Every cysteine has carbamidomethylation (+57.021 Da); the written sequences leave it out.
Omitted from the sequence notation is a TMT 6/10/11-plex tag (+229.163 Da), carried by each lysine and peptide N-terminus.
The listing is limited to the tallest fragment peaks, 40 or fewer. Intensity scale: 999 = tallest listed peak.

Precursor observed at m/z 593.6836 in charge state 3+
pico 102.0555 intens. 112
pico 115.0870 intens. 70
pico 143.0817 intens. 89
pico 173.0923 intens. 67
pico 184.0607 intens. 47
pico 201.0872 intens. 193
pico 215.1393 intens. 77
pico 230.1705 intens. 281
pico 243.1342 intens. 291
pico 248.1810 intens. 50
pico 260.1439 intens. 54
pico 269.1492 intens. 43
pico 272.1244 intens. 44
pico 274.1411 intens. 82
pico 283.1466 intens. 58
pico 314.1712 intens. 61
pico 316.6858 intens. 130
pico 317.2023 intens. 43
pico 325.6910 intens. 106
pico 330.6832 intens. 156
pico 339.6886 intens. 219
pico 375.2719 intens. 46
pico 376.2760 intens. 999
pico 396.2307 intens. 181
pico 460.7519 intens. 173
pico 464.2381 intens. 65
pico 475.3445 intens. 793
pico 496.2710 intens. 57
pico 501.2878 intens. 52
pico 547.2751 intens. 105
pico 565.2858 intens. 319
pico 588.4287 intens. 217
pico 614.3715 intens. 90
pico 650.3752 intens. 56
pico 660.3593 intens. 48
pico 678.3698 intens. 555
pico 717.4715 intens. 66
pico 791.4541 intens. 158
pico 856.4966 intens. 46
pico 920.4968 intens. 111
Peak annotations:
y1	376.2760
y2	475.3445
y3	588.4287
y4	717.4715
b1	317.2023
b2	464.2381
b3	565.2858
b4	678.3698
b5	791.4541
b6	920.4968
b3-CH4SO	501.2878
b3-H2O	547.2751
b4-CH4SO	614.3715
b4-H2O	660.3593
b6-CH4SO	856.4966
a4	650.3752
internal AA-CO	115.0870
internal AA	143.0817
internal EA-CO	173.0923
internal EA	201.0872
internal TL	215.1393
internal LE	243.1342
internal EAA	272.1244
internal LEA	314.1712
immonium E	102.0555
whole tag	230.1705
Putative peptide: SM[Oxidation]TLLEAAELVK
Probability: 99%
Alternatives: none close
Calculated mass: 1778.0265 Da
Mass error: +1.4 ppm
Matched intensity: 78%
Bonds covered: 10 of 11
Precursor neutral mass: 1778.029 Da

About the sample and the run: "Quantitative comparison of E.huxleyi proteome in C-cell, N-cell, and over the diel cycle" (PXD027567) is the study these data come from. Species: Emiliania huxleyi. Proteins were digested with trypsin. Data were collected with HCD fragmentation on Q Exactive HF.